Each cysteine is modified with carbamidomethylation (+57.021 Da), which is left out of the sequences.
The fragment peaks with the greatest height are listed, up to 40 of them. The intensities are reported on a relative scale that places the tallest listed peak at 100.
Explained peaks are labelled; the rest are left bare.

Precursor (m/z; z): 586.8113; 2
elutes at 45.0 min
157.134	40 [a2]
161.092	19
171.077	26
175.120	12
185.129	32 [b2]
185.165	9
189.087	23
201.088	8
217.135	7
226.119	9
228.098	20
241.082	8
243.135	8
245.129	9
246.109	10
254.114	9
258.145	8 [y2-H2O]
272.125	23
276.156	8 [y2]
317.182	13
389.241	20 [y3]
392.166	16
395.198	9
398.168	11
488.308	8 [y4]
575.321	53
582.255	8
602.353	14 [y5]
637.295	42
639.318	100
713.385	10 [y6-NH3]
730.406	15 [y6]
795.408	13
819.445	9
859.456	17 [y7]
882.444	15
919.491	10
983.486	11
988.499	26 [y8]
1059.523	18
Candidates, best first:
- LAEEQNVLEK (prob. 0.99)
Modifications: none
Monoisotopic mass: 1171.6085 Da
Precursor error: -0.4 ppm
Share of listed intensity explained: 27%
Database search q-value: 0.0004
Protein match: Glucose-6-phosphate isomerase (GPI1, B8LDA5)
Measured neutral mass: 1171.608 Da
Probably co-isolated: STTSGVPFM(ox)TK (2+, m/z 586.29): b2 189.087, y3 395.198, y5 639.318, y7 795.408, y8 882.444, y9 983.486

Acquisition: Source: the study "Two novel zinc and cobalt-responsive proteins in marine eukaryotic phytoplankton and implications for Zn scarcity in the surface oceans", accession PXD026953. Recorded for this sample: organism: Thalassiosira pseudonana; strain: CCMP1335; material: whole cells; treatment: cobalt added (no zinc); time: log phase; medium: EDTA-buffered trace metal seawater medium. Digestion was done with trypsin. Acquired on Q Exactive.